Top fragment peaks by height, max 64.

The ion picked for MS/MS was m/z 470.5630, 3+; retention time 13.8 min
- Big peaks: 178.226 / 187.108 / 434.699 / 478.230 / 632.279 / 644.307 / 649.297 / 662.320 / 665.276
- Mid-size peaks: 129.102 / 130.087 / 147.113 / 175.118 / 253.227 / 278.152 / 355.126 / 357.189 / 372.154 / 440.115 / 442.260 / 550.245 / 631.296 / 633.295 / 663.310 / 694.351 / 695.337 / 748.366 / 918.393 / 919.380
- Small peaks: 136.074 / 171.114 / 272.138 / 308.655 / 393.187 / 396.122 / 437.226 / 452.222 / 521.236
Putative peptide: KFSDPSVQQDMK, 99%
Modified residues: none | Chemical formula: C60H96N16O21S | Theoretical neutral mass: 1408.6657 Da | Precursor mass error: +1.1 ppm | Matched intensity: 43% | Bond coverage: 7 of 11 | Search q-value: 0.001 | Precursor neutral mass: 1408.667 Da | Residues whose order the peaks leave open: K1-D4, P5-S6
What each peak is:
- 129.102: y1-H2O
- 130.087: y1-NH3
- 147.113: y1
- 278.152: y2
- 372.154: int QQD
- 393.187: y3
- 478.230: b4
- 521.236: y4
- 631.296: y5-H2O
- 632.279: b11++
- 644.307: b6-H2O
- 649.297: y5
- 662.320: b6
- 748.366: y6

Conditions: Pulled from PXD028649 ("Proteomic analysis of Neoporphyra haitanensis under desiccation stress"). The sample comes from Pyropia haitanensis. Sample conditions: material: thalli; treatment: desiccation to 5% relative water content. Protease for the digest: trypsin. Peptides were fragmented with HCD and the spectra were recorded on Orbitrap Fusion Lumos.